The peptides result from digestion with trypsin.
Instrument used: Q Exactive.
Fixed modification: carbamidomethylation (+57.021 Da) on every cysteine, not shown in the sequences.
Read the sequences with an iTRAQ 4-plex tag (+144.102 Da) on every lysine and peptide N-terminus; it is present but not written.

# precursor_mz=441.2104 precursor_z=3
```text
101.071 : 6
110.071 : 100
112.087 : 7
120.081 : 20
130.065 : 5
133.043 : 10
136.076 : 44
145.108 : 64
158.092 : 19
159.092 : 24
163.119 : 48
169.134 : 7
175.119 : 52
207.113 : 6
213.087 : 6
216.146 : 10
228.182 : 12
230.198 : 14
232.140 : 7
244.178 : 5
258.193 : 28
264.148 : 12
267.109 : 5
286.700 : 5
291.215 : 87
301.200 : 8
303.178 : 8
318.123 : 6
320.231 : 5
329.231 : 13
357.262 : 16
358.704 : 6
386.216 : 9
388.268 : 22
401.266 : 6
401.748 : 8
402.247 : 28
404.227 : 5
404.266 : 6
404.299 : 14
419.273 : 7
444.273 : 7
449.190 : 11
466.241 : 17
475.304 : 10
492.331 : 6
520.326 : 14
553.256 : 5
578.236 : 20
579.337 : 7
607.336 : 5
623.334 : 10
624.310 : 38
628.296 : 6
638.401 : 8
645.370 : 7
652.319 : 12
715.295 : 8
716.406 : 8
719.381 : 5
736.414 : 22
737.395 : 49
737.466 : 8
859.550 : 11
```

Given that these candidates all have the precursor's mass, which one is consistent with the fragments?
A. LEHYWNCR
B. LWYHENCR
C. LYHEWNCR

Answer: B (LWYHENCR).

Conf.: 99%
Fragment matches:
H immonium 110.071
R-NH3 immonium 112.087
C(cam) immonium 133.043
Y immonium 136.076
intact tag 145.108
y1-NH3 158.092
W immonium 159.092
y1 175.119
a1 230.198
b1 258.193
y2-NH3 318.123
b2 444.273
y3 449.190
y4 578.236
a3 579.337
b3 607.336
y5 715.295